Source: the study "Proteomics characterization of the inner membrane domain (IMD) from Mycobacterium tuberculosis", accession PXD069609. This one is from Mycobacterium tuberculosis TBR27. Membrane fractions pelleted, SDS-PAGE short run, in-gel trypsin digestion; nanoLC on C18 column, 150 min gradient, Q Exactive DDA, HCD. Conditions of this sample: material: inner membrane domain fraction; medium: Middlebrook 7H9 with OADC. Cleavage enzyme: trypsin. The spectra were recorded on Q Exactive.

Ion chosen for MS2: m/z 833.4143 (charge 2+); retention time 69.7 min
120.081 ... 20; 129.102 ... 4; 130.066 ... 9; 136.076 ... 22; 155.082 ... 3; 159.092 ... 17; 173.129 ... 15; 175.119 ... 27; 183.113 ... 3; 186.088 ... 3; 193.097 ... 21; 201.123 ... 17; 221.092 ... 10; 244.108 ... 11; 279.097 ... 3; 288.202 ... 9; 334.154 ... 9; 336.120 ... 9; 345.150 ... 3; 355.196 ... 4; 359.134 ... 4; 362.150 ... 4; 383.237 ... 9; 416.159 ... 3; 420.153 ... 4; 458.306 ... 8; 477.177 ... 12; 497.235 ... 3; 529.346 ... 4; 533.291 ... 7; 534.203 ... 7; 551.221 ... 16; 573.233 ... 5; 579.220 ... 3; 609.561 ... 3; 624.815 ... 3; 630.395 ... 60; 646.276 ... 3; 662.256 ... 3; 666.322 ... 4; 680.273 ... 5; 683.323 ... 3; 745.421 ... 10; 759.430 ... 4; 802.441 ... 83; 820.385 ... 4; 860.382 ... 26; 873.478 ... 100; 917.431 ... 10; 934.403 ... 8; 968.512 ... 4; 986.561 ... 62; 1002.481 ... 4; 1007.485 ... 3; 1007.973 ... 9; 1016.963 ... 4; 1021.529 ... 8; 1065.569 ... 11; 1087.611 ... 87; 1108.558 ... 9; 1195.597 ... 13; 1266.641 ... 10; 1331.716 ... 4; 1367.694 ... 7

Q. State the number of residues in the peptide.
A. It has 16 residues.

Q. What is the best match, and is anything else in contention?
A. GYDGWTLAGDTAGLIR
Match probability: 0.99
Lower-ranked matches: none close

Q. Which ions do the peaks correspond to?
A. 136.076 is Y immonium, 159.092 is W immonium, 175.119 is y1, 193.097 is a2, 221.092 is b2, 244.108 is internal GW, 279.097 is internal YD, 288.202 is y2, 336.120 is b3, 359.134 is internal DGW, 458.306 is y4, 529.346 is y5, 551.221 is a5, 579.220 is b5, 630.395 is y6, 662.256 is b6-H2O, 680.273 is b6, 745.421 is y7, 802.441 is y8, 873.478 is y9, 986.561 is y10, 1087.611 is y11

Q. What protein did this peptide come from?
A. Epoxide hydrolase (ephE, A0A654T6C1), residues 99 to 114; the same sequence is also encoded elsewhere (other genes: 1).

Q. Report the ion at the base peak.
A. m/z 873.478 corresponds to y9, i.e. the last 9 residues (AGDTAGLIR), charge 1+.

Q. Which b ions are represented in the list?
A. b2, b3, b5 and b6.

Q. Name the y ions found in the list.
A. y1, y2, y4, y5, y6, y7, y8, y9, y10 and y11.